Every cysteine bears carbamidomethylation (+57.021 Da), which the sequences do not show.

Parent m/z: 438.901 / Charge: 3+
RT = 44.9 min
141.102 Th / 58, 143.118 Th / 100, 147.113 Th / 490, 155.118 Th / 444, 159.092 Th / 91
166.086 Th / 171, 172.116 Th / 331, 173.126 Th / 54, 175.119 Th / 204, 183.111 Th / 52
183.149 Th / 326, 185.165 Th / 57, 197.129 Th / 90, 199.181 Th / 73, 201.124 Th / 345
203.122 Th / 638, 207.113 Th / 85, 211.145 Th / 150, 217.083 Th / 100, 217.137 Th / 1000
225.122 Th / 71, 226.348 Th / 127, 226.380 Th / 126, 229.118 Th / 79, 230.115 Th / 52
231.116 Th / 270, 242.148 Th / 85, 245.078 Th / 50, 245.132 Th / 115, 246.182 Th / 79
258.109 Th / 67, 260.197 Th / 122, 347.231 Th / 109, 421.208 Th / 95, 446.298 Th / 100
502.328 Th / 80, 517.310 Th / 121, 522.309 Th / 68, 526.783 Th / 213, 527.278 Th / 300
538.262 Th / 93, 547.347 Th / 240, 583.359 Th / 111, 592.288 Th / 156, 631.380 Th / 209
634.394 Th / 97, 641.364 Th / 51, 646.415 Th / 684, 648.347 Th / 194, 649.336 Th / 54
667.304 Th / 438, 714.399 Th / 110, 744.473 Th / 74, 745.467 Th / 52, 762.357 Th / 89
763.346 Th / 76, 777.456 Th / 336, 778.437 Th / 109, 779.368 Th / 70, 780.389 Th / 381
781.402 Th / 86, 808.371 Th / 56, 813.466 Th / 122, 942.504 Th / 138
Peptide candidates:
  MIQEVMHSLVK - 99%
Modifications: none
Matched intensity: 25%
Bonds covered: 8 of 10
Organism: Homo sapiens
Precursor neutral mass: 1313.681 Da
Residues the ladder does not order: M1-I2, S8-L9
Interpreted peaks:
* 147.11 = y1 +K
* 246.18 = y2 +V
* 446.30 = y4 +SL
* 583.36 = y5 +H
* 714.40 = y6 +M
* 813.47 = y7 +V
* 942.50 = y8 +E
* 245.13 = b2 +MI
* 526.78 = y9-H2O^2+
* 527.28 = y9-NH3^2+
* 217.14 = a2
Likely co-fragmented peptide: VMVSISLK (2+), giving b2 231.12, y2 260.20, y3 347.23, y5 547.35, y6 646.42, y7 777.46

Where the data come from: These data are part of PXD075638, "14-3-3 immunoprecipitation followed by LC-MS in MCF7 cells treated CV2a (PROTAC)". The biological material was derived from Homo sapiens. Sample details: strain: MCF7; material: cells; extract: pan-14-3-3 immunoprecipitation. Cleaved with trypsin. MS2 spectra: HCD, acquired on Orbitrap Exploris 480.